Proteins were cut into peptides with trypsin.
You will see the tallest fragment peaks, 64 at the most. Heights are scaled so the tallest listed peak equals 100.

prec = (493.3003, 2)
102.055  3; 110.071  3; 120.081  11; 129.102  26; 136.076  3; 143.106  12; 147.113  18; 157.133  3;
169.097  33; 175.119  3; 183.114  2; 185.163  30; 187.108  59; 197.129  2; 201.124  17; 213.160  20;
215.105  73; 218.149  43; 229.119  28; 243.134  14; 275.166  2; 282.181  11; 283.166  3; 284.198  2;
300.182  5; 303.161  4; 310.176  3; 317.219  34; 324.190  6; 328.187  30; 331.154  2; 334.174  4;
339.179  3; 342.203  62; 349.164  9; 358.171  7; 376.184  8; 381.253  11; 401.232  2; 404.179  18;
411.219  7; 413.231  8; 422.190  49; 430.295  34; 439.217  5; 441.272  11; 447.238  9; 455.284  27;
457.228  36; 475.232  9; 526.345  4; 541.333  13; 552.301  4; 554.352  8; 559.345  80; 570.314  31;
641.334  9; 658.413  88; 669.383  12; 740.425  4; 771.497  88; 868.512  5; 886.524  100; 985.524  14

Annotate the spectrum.
mz,ion
147.113,y1
218.149,y2
317.219,y3
559.345,y5
658.413,y6
771.497,y7
886.524,y8
215.105,b2
328.187,b3
669.383,b6
129.102,y1-18
201.124,y2-17
541.333,y5-18
868.512,y8-18
310.176,b3-18
187.108,a2
213.160,internal LV
229.119,internal DL
243.134,internal EL
284.198,internal LVA
324.190,internal LVE-18
342.203,internal LVE
441.272,internal VELV
455.284,internal LVEL
457.228,internal DLVE
102.055,imm E

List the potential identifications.
VDLVELVAK [0.99]

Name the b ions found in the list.
b2, b3 and b6.

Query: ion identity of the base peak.
The peak at m/z 886.524 is assigned to y8, which represents the last 8 residues (DLVELVAK), charge 1+.

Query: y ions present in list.
y1, y2, y3, y5, y6, y7 and y8.